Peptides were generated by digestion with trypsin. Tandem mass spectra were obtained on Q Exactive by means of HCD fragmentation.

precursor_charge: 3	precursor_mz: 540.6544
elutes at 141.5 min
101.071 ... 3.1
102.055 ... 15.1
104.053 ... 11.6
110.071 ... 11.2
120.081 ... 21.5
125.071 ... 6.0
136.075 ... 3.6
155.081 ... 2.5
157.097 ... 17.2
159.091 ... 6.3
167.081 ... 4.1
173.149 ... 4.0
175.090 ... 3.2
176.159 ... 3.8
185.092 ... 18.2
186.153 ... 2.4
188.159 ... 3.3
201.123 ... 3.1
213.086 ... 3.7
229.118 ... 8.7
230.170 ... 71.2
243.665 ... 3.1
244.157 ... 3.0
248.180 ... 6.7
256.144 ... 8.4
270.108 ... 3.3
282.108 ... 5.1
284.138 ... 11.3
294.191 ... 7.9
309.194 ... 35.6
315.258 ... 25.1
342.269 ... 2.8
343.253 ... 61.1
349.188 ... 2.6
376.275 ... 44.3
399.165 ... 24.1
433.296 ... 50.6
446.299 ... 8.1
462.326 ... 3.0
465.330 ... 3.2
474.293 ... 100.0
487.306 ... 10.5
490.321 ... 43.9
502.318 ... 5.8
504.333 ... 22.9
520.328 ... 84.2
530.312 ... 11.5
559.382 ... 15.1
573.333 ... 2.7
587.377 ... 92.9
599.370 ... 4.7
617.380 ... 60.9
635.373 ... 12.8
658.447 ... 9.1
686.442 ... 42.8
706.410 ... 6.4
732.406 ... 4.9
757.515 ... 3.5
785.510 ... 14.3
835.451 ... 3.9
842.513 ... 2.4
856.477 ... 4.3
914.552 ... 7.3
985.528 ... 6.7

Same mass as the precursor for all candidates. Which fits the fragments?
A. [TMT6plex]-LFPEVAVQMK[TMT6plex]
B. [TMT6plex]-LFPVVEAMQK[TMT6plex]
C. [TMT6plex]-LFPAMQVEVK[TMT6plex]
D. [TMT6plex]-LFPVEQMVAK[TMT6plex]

It is B, [TMT6plex]-LFPVVEAMQK[TMT6plex]. Series b and y, matched ions: 5 for A, 11 for B, 4 for C and 5 for D.

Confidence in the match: almost certain
Peak assignments:
mz,ion
587.377,b_3
230.170,intact tag
343.253,b_1
376.275,y_1
490.321,b_2
686.442,b_4
315.258,a_1
504.333,y_2
120.081,F immonium
559.382,a_3
102.055,E immonium
785.510,b_5
635.373,y_3
104.053,M immonium
487.306,y_2-NH3
658.447,a_4
914.552,b_6
706.410,y_4
835.451,y_5
757.515,a_5
101.071,Q immonium
244.157,y_2-NH3²⁺
462.326,a_2